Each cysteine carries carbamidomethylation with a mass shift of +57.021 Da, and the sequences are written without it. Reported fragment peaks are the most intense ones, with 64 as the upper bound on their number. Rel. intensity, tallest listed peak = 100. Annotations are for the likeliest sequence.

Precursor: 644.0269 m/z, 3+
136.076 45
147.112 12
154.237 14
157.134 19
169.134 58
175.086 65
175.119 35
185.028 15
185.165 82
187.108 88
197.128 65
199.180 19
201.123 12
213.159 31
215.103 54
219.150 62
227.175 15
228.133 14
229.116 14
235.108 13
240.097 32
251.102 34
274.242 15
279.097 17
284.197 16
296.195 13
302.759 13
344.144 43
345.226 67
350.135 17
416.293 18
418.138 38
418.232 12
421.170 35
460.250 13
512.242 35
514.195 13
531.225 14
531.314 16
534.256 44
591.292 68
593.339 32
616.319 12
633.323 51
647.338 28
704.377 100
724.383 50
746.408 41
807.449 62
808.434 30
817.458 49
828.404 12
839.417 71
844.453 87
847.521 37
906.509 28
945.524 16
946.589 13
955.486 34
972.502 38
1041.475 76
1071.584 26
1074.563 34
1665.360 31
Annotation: 147.112 y1 +K | 418.232 y4 +EAA | 531.314 y5 +L | 844.453 y8 +GQQ | 972.502 y9 +Q | 1071.584 y10 +V | 213.159 b2 +VI | 633.323 b6 | 746.408 b7 +L | 201.123 y2-NH3 | 955.486 y9-NH3 | 185.165 a2 | 350.135 int. DYA | 421.170 int. DYAA | 136.076 Y immonium
Proposed peptide: VIDYAALLVQGQQLEAAK (confidence 99%)
PTMs: none
Calculated mass: 1929.0571 Da
Intensity explained: 24%
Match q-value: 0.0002
Observed mass: 1929.059 Da
Residues whose order the peaks leave open: V1-I2, D3-A6, G11-Q13, E15-A17

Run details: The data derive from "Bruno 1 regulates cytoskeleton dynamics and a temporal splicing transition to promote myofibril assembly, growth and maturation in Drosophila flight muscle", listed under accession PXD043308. Species sampled: Drosophila melanogaster. Conditions of this sample: material: flight muscle. Proteins were subjected to digestion with trypsin. Instrument used: Q Exactive HF. Fragmentation used: HCD.